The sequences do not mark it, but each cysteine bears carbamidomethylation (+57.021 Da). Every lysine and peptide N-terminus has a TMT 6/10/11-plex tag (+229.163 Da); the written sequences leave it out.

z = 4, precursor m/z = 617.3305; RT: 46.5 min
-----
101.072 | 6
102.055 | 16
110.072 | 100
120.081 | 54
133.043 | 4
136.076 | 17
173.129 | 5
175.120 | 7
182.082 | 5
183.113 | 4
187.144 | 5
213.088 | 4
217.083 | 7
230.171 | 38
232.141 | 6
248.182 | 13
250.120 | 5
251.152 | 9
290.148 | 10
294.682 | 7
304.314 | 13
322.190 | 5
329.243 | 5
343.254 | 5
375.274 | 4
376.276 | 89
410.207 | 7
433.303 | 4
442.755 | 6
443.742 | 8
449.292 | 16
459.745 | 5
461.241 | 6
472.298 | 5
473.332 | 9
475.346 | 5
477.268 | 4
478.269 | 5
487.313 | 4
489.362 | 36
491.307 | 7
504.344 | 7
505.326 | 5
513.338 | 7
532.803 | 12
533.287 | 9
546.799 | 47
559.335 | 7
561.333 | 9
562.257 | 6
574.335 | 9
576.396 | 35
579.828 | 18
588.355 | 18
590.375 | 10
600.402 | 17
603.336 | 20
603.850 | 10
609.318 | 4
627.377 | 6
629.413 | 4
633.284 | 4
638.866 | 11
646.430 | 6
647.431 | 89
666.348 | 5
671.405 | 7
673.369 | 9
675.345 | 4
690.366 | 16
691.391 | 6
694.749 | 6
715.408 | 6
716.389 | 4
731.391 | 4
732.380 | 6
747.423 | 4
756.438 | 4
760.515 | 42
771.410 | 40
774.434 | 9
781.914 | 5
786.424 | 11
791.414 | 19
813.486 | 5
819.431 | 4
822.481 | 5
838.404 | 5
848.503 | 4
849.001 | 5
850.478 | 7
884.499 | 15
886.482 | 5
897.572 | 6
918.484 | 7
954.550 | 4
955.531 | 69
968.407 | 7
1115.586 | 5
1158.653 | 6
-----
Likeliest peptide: SPFETITDSTPFTSVNHK
Conf.: 99%
Modified residues: only the fixed ones
Molecular formula: C105[13C]8H174N24[15N]2O35
Precursor error: +3.4 ppm
Fragment matches:
110.072: H immonium
376.276: y1
120.081: F immonium
230.171: tag ion
791.414: b5
579.828: y8++
690.366: b4
102.055: E immonium
561.333: b3
513.338: y2
627.377: y3
1158.653: y8
813.486: y5
886.482: b6-H2O
781.914: y12++
731.391: y11++
Likely co-fragmented peptide: ELSPDIAHLASLK [z=3] - b2 472.298, y2 489.362, b3 559.335, y3 576.396, y4 647.431, y5 760.515, b5 771.410, b6 884.499, y6 897.572, b7 955.531

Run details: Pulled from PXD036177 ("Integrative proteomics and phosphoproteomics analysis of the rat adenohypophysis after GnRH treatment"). Organism: Rattus norvegicus. Sample conditions: material: adenohypophysis; multiplexed conditions: negative control and GnRH (gonadorelin) treated. The protease used was trypsin. The fragmentation method was HCD, and the measurements were made on Q Exactive HF.